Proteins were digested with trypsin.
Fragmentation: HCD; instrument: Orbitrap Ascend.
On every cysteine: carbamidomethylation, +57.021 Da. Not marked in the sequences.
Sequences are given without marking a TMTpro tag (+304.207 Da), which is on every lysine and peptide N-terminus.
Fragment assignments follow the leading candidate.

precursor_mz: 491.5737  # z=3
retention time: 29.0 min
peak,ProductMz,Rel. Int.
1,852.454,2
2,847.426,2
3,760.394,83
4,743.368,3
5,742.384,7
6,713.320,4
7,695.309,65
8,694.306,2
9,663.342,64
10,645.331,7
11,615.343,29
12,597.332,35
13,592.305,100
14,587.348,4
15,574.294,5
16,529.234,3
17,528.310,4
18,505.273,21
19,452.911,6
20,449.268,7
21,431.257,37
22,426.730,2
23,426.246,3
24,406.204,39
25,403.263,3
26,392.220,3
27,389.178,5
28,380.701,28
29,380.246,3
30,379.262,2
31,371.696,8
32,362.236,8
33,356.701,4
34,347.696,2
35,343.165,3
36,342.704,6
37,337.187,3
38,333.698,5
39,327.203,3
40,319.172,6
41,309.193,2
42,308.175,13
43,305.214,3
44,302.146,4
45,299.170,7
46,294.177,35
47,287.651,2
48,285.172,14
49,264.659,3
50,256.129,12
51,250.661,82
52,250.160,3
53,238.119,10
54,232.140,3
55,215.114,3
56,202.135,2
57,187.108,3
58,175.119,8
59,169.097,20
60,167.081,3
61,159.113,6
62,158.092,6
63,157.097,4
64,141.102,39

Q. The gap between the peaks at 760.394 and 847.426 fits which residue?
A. For a gap of 87.032, the match is serine (S), with residue mass 87.032.

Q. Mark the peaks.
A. 592.305 -> y6, 760.394 -> y8, 695.309 -> b4-H2O, 663.342 -> y7, 141.102 -> internal-PA-CO, 406.204 -> y4, 431.257 -> b2-H3PO4, 615.343 -> b4-H3PO4, 380.701 -> y8++, 505.273 -> y5, 169.097 -> internal-PA, 256.129 -> internal-SPA, 238.119 -> internal-SPA-H2O, 371.696 -> y8-H2O++, 175.119 -> y1, 362.236 -> b1, 645.331 -> y7-H2O, 742.384 -> y8-H2O, 159.113 -> internal-SV-CO, 158.092 -> y1-NH3, 319.172 -> y3, 389.178 -> y4-NH3, 574.294 -> y6-H2O, 713.320 -> b4, 528.310 -> b3-H3PO4, 302.146 -> y3-NH3, 215.114 -> y2-NH3, 187.108 -> internal-SV, 529.234 -> b2, 232.140 -> y2, 305.214 -> intact tag, 743.368 -> y8-NH3, 847.426 -> y9, 287.651 -> y6-H2O++

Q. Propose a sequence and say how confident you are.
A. {"GS[+79.9663]PSPASVSSGR": 0.99}